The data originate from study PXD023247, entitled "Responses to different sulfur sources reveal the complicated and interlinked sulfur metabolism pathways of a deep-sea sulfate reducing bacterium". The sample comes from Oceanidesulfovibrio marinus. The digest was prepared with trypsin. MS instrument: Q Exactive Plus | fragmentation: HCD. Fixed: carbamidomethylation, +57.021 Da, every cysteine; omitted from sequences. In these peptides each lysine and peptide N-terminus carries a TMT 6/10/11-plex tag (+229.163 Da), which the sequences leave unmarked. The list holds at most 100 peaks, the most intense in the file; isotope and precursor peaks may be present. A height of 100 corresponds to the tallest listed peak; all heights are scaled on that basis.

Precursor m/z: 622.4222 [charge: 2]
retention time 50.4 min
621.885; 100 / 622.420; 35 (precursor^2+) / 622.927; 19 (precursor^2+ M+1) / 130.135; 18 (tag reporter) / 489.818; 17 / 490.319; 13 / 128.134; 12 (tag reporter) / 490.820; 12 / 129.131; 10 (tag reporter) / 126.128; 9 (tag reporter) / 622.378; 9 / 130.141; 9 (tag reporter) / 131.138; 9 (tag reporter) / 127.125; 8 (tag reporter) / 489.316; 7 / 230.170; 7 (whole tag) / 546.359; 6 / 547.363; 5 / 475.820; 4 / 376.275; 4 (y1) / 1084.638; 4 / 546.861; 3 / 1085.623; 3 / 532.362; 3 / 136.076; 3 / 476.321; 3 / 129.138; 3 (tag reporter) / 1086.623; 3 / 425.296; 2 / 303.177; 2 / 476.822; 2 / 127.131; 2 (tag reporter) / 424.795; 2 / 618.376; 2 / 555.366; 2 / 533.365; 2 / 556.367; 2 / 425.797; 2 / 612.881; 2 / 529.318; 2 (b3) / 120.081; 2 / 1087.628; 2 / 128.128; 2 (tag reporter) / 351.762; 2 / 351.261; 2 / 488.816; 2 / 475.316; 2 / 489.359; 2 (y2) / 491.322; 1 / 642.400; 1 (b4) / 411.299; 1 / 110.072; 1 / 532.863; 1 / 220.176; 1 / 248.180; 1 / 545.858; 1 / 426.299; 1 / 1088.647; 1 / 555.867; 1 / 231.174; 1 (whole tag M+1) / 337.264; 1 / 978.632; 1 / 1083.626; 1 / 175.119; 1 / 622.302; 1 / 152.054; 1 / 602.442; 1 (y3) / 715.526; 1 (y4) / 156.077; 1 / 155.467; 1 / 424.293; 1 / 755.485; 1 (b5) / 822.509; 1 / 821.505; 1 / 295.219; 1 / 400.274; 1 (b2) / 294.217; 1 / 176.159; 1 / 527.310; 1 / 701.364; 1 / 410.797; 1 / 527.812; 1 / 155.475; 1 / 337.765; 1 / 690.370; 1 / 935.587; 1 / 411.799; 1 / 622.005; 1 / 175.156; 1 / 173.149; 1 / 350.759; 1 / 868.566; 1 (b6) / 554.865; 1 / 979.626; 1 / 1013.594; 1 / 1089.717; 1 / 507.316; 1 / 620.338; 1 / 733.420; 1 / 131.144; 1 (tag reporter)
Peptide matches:
1) GLEIILK (fairly high)
Monoisotopic mass: 1242.8317 Da
Intensity explained: 37%
Backbone bonds with an ion: 5 of 6
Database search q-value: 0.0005
Species: Oceanidesulfovibrio marinus